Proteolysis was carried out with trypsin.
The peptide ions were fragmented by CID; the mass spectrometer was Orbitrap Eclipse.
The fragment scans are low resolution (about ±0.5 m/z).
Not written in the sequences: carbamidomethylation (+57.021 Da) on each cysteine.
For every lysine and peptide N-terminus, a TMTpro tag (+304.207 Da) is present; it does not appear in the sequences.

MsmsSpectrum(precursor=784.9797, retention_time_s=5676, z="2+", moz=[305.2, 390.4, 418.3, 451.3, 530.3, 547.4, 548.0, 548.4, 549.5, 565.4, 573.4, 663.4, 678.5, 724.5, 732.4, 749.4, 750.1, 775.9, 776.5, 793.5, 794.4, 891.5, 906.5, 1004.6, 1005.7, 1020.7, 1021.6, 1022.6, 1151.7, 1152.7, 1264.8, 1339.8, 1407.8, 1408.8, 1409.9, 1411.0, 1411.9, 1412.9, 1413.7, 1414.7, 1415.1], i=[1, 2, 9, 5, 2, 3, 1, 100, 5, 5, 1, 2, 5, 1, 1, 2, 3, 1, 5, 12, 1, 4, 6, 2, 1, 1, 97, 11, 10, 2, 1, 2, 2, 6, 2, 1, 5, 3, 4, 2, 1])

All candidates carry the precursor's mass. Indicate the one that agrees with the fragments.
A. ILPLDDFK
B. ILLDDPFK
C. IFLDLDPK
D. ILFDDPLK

IFLDLDPK, labeled C. Matches among the b and y ions: 3 for A, 3 for B, 13 for C and 8 for D.

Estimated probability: 0.99
Labelled peaks:
- 390.4: a1
- 418.3: b1
- 451.3: y1
- 530.3: y2-H2O
- 547.4: b2-H2O
- 548.4: y2
- 549.5: y2 isotope
- 565.4: b2
- 663.4: y3
- 678.5: b3
- 793.5: b4
- 794.4: b4 isotope
- 891.5: y5
- 906.5: b5
- 1021.6: b6
- 1022.6: b6 isotope
- 1151.7: y7
- 1152.7: y7 isotope